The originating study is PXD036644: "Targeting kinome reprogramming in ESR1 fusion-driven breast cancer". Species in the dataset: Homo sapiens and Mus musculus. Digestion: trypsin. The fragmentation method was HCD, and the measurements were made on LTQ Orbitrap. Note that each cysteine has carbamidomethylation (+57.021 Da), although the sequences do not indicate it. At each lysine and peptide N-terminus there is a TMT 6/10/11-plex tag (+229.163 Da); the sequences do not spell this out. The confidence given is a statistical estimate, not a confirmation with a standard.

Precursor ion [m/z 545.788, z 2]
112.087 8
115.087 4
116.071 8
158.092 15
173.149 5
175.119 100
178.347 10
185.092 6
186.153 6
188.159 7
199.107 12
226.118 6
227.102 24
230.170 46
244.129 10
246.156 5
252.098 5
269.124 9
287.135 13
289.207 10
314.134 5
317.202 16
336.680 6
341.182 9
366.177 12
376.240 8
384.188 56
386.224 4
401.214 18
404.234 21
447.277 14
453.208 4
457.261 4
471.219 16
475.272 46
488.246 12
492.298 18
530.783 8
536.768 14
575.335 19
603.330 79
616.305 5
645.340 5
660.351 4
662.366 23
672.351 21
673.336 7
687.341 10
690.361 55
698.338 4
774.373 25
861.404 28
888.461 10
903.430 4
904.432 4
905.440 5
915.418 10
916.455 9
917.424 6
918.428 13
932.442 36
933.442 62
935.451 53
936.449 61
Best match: SSAQSPER, probability 0.99
Theoretical neutral mass: 1089.5617 Da | Intensity explained: 62% | Bonds covered: 6 of 7 | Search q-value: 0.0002 | Protein match: Intermembrane lipid transfer protein VPS13C (VPS13C, Q709C8) | Position in protein: 838-845
Fragment matches: immonium R-NH3 = 112.087 | y1-NH3 = 158.092 | y1 = 175.119 | internal SP = 185.092 | internal PE-CO = 199.107 | internal PE = 227.102 | whole tag = 230.170 | y2-NH3 = 287.135 | a1 = 289.207 | internal SPE = 314.134 | b1 = 317.202 | a2 = 376.240 | y3-NH3 = 384.188 | b2-H2O = 386.224 | y3 = 401.214 | b2 = 404.234 | a3 = 447.277 | b3-H2O = 457.261 | y4-NH3 = 471.219 | b3 = 475.272 | y4 = 488.246 | a4 = 575.335 | b4 = 603.330 | y5 = 616.305 | a5 = 662.366 | b5-H2O = 672.351 | b5-NH3 = 673.336 | y6 = 687.341 | b5 = 690.361 | y7 = 774.373 | a7 = 888.461 | b7 = 916.455